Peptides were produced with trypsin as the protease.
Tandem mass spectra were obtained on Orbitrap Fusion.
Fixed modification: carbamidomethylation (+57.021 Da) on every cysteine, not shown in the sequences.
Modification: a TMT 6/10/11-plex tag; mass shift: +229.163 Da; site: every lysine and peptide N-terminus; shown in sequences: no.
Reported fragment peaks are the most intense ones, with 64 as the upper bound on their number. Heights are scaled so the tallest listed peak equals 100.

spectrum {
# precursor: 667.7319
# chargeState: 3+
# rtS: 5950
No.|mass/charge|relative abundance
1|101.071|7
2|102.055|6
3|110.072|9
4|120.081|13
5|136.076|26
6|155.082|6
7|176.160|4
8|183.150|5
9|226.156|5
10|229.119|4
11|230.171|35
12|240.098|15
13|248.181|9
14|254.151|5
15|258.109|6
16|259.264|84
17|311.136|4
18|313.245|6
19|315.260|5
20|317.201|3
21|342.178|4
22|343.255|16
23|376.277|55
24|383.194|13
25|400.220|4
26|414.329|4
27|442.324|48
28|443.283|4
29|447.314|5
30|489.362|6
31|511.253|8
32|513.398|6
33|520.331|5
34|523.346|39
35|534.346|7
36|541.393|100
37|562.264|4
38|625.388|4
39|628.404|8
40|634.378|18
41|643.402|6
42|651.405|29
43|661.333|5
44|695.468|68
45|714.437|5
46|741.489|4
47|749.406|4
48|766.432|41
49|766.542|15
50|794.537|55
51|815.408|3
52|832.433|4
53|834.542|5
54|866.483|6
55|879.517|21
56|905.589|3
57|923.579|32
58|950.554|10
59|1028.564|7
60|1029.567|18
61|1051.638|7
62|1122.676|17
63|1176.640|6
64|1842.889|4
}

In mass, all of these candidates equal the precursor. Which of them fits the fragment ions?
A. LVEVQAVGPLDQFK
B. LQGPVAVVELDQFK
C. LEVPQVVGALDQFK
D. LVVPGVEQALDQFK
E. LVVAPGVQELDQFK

Answer: D
Looking at matched b and y ions, we get 8 for A, 8 for B, 9 for C, 14 for D and 9 for E.

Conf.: 0.99
Fragment assignments:
m/z 101.071: imm. Q
m/z 102.055: imm. E
m/z 120.081: imm. F
m/z 155.082: internal-PG
m/z 229.119: internal-VE
m/z 230.171: cleaved tag
m/z 240.098: internal-EQ-18
m/z 254.151: internal-VPG
m/z 258.109: internal-EQ
m/z 315.260: a1
m/z 343.255: b1
m/z 376.277: y1
m/z 383.194: internal-PGVE
m/z 414.329: a2
m/z 442.324: b2
m/z 511.253: internal-PGVEQ
m/z 513.398: a3
m/z 523.346: y2
m/z 541.393: b3
m/z 634.378: y3-17
m/z 651.405: y3
m/z 695.468: b5
m/z 749.406: y4-17
m/z 766.432: y4
m/z 766.542: a6
m/z 794.537: b6
m/z 879.517: y5
m/z 923.579: b7
m/z 950.554: y6
m/z 1051.638: b8
m/z 1122.676: b9